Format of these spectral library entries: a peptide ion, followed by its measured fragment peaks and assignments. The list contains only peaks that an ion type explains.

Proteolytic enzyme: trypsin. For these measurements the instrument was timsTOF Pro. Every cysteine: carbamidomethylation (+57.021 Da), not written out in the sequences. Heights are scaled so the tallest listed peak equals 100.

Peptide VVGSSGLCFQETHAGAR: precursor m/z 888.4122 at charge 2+
x=789.353 y=100.00 (y15++)
x=1176.510 y=60.42 (y10)
x=511.265 y=50.78 (y5)
x=1016.479 y=36.64 (y9)
x=600.331 y=35.54 (b7)
x=742.352 y=34.29 (b8-H2O)
x=741.357 y=33.05 (y7)
x=761.341 y=31.33 (y14++ iso1)
x=838.881 y=30.09 (y16++)
x=879.416 y=25.76 (precursor-H2O++)
x=780.836 y=19.56 (y15-NH3++)
x=852.383 y=19.56 (y8-NH3)
x=430.220 y=19.31 (b5)
x=760.840 y=18.20 (y14++)
x=595.283 y=17.95 (y6-NH3)
x=612.318 y=17.09 (y6)
x=487.248 y=16.84 (b6)
x=303.170 y=16.22 (y3)
x=717.318 y=13.49 (y13++)
x=760.363 y=12.76 (b8)
x=359.150 y=12.01 (internal QET)
x=1289.581 y=11.51 (y11)
x=1290.578 y=11.51 (y11 iso1)
x=907.429 y=10.15 (b9)
x=869.422 y=10.03 (y8)
ID confidence: 0.99

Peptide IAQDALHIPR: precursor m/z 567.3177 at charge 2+
x=821.455 y=100.00 (y7)
x=385.252 y=67.72 (y3)
x=272.165 y=65.58 (y2)
x=522.311 y=57.71 (y4)
x=1020.549 y=45.90 (y9)
x=949.509 y=41.97 (y8)
x=635.397 y=40.94 (y5)
x=932.486 y=21.83 (y8-NH3)
x=411.238 y=21.37 (y7++)
x=804.427 y=15.64 (y7-NH3)
x=466.748 y=14.40 (y8-NH3++)
x=475.257 y=13.27 (y8++)
x=437.210 y=12.94 (internal DALH)
x=558.322 y=11.70 (precursor-H2O++)
x=749.382 y=7.99 (b7)
ID confidence: 0.99